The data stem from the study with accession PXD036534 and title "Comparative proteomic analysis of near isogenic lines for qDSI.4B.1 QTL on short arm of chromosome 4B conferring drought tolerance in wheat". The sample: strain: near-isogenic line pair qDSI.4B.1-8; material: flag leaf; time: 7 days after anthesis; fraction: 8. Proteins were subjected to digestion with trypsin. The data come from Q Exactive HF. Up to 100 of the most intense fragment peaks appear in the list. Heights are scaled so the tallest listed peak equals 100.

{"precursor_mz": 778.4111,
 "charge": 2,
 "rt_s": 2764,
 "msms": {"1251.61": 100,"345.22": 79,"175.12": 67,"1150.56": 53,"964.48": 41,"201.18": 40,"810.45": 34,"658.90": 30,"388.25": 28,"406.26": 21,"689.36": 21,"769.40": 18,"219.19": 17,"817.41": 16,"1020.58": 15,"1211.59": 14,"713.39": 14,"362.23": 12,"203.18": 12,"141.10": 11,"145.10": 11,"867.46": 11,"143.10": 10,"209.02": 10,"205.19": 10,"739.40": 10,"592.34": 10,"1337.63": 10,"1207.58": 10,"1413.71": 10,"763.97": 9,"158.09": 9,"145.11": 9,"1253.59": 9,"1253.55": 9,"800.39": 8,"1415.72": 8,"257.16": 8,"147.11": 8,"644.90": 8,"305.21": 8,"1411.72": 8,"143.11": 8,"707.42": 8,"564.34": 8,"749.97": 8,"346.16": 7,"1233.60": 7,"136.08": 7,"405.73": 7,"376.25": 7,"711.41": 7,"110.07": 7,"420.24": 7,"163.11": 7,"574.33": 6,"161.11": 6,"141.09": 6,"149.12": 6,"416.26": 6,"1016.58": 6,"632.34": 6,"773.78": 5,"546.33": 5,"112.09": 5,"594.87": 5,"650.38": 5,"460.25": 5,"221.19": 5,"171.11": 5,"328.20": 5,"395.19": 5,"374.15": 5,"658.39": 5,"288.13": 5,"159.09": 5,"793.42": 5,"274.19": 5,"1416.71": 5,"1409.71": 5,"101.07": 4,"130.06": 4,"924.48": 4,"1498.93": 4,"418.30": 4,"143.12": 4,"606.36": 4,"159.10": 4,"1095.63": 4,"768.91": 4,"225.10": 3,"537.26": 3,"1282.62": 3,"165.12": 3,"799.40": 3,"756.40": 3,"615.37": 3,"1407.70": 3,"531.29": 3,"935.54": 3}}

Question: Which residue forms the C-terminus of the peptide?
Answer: Arginine (R)

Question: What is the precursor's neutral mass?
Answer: Evaluating 2 × (m/z − 1.00728) gives 1554.808 Da.

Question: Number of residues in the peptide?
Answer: 11 residues in total.

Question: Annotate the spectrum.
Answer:
immonium Q: 101.07
immonium R-NH3: 112.09
y1-NH3: 158.09
immonium W: 159.09
y1: 175.12
y2-NH3: 257.16
y2: 274.19
intact tag: 305.21
y3-NH3: 328.20
y3: 345.22
b1: 406.26
y4: 460.25
y5: 531.29
a2: 564.34
b2-H2O: 574.33
b2: 592.34
y6: 632.34
y7: 689.36
a3: 711.41
b3: 739.40
parent-H2O(2+): 769.40
y8-H2O: 799.40
y8-NH3: 800.39
y8: 817.41
b4: 867.46
b5: 924.48
y9: 964.48
y10: 1150.56
b8: 1211.59
b9: 1282.62

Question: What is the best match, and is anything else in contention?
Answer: [iTRAQ8plex]-TWFQGTADAVR
Certainty: high, 99%
Runners-up: none